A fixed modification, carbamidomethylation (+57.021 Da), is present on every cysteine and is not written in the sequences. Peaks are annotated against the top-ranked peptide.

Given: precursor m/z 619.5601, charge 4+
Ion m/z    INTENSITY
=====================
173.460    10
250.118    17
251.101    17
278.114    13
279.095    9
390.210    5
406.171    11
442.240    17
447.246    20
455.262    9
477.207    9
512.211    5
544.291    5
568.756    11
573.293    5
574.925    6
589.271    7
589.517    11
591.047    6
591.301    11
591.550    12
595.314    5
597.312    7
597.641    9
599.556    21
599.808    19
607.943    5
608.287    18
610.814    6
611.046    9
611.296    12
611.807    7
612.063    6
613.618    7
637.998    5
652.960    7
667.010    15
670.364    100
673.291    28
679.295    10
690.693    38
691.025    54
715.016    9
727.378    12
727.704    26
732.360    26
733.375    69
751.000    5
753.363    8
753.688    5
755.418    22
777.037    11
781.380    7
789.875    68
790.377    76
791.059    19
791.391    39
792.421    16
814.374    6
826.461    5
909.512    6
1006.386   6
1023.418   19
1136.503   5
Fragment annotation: [(670.364, "y12^2"), (447.246, "y12^3"), (755.418, "y14^2 +GI"), (826.461, "y16^2 +AA"), (637.998, "y18^3 +ME"), (667.010, "y19^3 +S"), (690.693, "y20^3 +A"), (733.375, "y21^3 +Q"), (591.047, "y22^4 +Y"), (278.114, "b2 +NY"), (406.171, "b3 +Q"), (477.207, "b4 +A"), (1023.418, "b10"), (1136.503, "b11 +I"), (1006.386, "b10-17"), (250.118, "a2"), (591.301, "y22^4 M+1"), (591.550, "y22^4 M+2"), (691.025, "y20^3 M+1")]
Call: NYQASMEAAGIPVSFGSHRPLSR
Posterior probability: 0.90
Calculated mass: 2474.2125 Da
Precursor error: -0.5 ppm
Intensity explained: 41%
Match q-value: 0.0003
Order taken from the database: M6-E7, P12-R23

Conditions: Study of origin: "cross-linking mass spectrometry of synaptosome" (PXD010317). The material is from Mus musculus. The sample: run type: fraction series; strain: C57BL/6; material: hippocampus; extract: synaptosome fraction; treatment: DSSO cross-linking; fraction: SCX fraction 19. The sample was digested using trypsin. Acquisition: CID on LTQ Orbitrap Elite.